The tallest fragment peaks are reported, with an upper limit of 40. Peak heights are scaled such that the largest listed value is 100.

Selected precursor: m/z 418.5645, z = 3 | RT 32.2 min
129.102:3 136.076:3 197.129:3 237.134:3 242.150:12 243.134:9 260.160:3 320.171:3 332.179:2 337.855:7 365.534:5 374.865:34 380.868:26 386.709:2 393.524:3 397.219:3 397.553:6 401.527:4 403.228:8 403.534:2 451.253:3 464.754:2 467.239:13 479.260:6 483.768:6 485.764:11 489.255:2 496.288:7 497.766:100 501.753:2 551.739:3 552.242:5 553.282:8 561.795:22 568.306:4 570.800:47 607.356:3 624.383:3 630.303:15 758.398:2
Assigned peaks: 260.16 (y2 +QL), 397.22 (y3 +H), 496.29 (y4 +V), 624.38 (y5 +K), 320.17 (b2 +RY), 467.24 (b3 +F), 630.30 (b4 +Y), 758.40 (b5 +K), 497.77 (b7^2+ +VH), 561.80 (b8^2+ +Q), 242.15 (y2-18), 243.13 (y2-17), 479.26 (y4-17), 607.36 (y5-17), 489.26 (b7-17^2+), 553.28 (b8-17^2+), 237.13 (internal VH), 136.08 (imm Y)
Putative peptide: RYFYKVHQL - 0.99
Theoretical neutral mass: 1252.6717 Da; Share of listed intensity explained: 54%; Protein: BSD domain-containing protein 1 (BSDC1, Q9NW68); Residues: 189-197; Taxon: Homo sapiens; Observed mass: 1252.672 Da; Stretches of unproven order: R1-Y2

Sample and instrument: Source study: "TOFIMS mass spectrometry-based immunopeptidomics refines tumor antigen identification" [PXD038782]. The material is from Homo sapiens. Conditions of this sample: extract: HLA ligand immunoaffinity purification; method: Orbitrap Fusion Lumos DDA. There was no protease digestion in this experiment. The spectra were recorded with CID fragmentation.